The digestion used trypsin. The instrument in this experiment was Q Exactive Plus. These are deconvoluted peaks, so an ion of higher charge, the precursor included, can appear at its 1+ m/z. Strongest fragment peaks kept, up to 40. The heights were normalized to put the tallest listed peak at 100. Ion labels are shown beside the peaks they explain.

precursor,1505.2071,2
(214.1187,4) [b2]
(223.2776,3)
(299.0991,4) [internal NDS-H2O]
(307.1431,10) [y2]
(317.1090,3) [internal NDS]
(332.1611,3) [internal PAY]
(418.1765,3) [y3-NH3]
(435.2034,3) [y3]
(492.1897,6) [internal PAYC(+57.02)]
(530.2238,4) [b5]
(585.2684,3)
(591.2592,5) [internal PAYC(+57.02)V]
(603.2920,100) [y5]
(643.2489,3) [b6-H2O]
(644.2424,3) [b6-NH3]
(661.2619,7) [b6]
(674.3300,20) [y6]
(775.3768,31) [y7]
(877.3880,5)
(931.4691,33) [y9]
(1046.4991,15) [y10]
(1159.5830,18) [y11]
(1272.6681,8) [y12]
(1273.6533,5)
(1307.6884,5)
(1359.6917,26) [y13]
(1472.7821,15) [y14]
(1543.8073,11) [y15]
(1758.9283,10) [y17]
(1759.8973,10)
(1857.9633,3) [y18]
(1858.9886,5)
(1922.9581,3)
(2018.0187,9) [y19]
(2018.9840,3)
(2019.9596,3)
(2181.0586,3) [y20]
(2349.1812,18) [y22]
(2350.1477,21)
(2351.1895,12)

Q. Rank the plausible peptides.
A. NVNDSMPAYC(+57.02)VSQALSLLDGVTAPAQC(+57.02)K
Match probability: 99%

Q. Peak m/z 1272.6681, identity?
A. The ion observed at m/z 1272.6681 is y12. It represents the last 12 residues (LLDGVTAPAQCK), charge 1+.

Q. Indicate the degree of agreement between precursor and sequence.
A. The error is -1.5 ppm relative to the theoretical m/z of 1505.2094.

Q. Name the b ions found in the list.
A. b2, b5 and b6.

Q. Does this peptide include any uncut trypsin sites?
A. Zero missed sites.